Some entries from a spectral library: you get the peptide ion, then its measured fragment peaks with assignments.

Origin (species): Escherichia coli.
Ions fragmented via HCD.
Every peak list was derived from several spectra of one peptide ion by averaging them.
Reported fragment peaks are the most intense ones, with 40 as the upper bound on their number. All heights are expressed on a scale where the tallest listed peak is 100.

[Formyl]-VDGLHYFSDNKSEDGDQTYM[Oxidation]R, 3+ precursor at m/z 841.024
110.072	70	imm H
129.102	62	?
175.119	35	y1
216.098	27	?
226.119	44	?
262.151	39	?
290.153	30	?
300.119	59	b3
318.148	100	?
389.185	35	?
550.261	83	b5
647.318	84	?
682.839	30	?
687.308	26	b12-H2O^2+
703.629	29	?
713.323	40	b6
714.325	52	y5
730.309	39	y12^2+
808.876	51	?
814.025	28	?
818.351	27	b14^2+
819.693	92	precursor-CH4SO^3+
822.375	40	y7-CH4SO
831.883	34	?
832.392	44	a7
835.350	52	precursor-NH3^3+
860.392	37	b7
886.369	57	y7
904.869	37	y15^2+
937.397	27	y8-CH4SO
986.402	45	y16^2+
1001.397	43	y8
1054.928	27	y17^2+
1062.447	46	b9
1130.448	32	y9
1153.477	45	y10-CH4SO
1217.473	48	y10
1229.621	32	?
1293.626	84	?
1364.663	34	?
Probability: 0.99

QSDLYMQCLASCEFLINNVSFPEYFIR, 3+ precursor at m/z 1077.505
227.103	8	internal PE
229.093	9	internal NN
244.093	7	?
244.129	6	?
288.203	5	y2
328.161	6	internal NNV
331.125	10	b3
344.183	5	?
360.193	5	?
399.188	8	?
427.182	12	b4-NH3
435.272	9	y3
444.209	9	b4
583.323	5	?
589.263	5	b5-H2O
590.247	12	b5-NH3
598.336	13	y4
605.206	10	?
607.275	11	b5
738.312	8	b6
752.272	6	?
824.431	71	y6
864.302	6	?
865.344	6	?
866.367	11	b7
926.501	7	?
971.500	29	y7
1058.532	100	y8
1157.603	23	y9
1255.658	7	?
1271.647	18	y10
1368.661	12	y11-NH3
1385.688	37	y11
1453.553	4	?
1470.571	11	?
1481.748	7	y12-NH3
1498.775	15	y12
1600.615	4	?
1611.859	5	y13
1617.642	7	?
Probability: 0.99